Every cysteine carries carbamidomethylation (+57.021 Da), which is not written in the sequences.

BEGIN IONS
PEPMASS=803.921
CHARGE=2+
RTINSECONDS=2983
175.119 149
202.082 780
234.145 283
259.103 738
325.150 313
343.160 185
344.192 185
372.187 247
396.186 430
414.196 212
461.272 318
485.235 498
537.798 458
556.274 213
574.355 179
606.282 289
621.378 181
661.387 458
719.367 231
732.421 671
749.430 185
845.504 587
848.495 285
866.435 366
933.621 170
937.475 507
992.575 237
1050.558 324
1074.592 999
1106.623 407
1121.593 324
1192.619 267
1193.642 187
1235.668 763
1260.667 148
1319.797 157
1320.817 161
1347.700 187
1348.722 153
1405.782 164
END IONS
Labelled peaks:
  234.145 y2
  461.272 y4
  574.355 y5
  661.387 y6
  732.421 y7
  845.504 y8
  992.575 y9
  1106.623 y10
  1235.668 y11
  1405.782 y13
  202.082 b2
  259.103 b3
  372.187 b4
  344.192 a4
  414.196 GIEN internal
Putative peptide: NSGIENFLASLNISK
Confidence: 0.90
Mods: none
Chemical formula: C70H115N19O24
Calculated mass: 1605.8362 Da
Bond coverage: 11 of 14
Protein's organism: Homo sapiens
Measured neutral mass: 1605.827 Da

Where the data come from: organism=Homo sapiens. Experimental condition: run type: fraction series; strain: Hep3B; material: cells; health: hepatocellular carcinoma; method: Q Exactive, data-dependent LC-MS/MS; fraction: fraction 18. Fragmentation: HCD.